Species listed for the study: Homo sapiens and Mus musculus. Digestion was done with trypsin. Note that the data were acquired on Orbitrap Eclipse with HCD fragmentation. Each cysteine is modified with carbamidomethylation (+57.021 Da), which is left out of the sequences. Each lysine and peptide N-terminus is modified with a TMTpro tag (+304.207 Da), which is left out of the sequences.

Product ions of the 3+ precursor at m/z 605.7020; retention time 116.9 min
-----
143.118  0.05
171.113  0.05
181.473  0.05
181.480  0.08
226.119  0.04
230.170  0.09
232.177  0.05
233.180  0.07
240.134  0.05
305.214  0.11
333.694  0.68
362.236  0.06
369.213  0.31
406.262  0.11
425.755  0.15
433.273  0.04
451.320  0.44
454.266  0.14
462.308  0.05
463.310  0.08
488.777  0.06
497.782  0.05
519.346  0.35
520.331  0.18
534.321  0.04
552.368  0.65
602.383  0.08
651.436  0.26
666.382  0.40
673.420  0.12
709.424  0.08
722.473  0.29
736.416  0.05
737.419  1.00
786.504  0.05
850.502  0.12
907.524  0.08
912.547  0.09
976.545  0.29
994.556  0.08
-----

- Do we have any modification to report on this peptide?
  Yes; oxidation on M3.

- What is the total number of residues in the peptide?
  Its length is 12 residues.

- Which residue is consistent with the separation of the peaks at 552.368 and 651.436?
  Taking the difference yields 99.068, in agreement with valine (V), residue mass 99.068.

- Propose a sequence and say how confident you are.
  TLM(ox)ALGSVAVTK
Est. probability: 99%

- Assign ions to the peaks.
  internal LG-28 143.118
internal LG 171.113
whole tag 305.214
b1 406.262
y1 451.320
b2 519.346
y2 552.368
b3-64 602.383
y3 651.436
b3 666.382
b4-64 673.420
a4 709.424
y4 722.473
b4 737.419
b5-64 786.504
b5 850.502
b6 907.524
b7-18 976.545
b7 994.556

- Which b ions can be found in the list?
  b1, b2, b3, b4, b5, b6 and b7.

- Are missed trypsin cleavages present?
  None were missed.

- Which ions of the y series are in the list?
  y1, y2, y3 and y4.